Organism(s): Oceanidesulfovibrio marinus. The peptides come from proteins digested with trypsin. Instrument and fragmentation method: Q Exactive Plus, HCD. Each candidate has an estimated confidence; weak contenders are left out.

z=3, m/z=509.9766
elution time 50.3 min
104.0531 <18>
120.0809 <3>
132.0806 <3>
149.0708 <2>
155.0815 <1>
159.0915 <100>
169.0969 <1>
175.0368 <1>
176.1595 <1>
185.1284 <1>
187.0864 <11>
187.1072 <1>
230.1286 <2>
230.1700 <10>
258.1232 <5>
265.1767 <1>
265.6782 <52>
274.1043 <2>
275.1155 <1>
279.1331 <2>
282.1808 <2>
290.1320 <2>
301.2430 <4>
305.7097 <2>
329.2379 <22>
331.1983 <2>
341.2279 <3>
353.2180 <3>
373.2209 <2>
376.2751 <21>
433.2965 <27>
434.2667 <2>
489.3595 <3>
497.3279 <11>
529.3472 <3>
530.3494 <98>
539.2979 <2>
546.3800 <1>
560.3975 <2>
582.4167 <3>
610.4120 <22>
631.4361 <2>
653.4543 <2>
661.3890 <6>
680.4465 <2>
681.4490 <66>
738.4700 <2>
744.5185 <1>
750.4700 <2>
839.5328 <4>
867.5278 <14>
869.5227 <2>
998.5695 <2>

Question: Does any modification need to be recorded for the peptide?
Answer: Yes. Modification entry: a TMT 6/10/11-plex tag on the N-terminus and a TMT 6/10/11-plex tag on K10.

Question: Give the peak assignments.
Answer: {"Imm-M": 104.0531, "int PG": 155.0815, "Imm-W": 159.0915, "int PA": 169.0969, "int AI": 185.1284, "int AW-CO": 230.1286, "whole tag": 230.1700, "int AW": 258.1232, "y3^2": 265.6782, "int PAI": 282.1808, "a1": 301.2430, "b1": 329.2379, "y4^2": 331.1983, "int PAIA": 353.2180, "y1": 376.2751, "y2": 433.2965, "b3": 497.3279, "y3": 530.3494, "int PAIAW": 539.2979, "a4": 582.4167, "b4": 610.4120, "a5": 653.4543, "y4": 661.3890, "b5": 681.4490, "a6": 839.5328, "b6": 867.5278, "b7": 998.5695}

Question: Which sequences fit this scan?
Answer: {"(+229.16)-VPAIAWMPGK(+229.16)": "confident"}

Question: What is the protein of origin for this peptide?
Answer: Arylsulfatase (E8L03_07205, A0ABX6NNJ0), residues 335 to 344; number of other genes with the same peptide: 1.

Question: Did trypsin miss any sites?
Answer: The peptide contains none.

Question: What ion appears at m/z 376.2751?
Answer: That peak, m/z 376.2751, is y1: the last residue (K), charge 1+.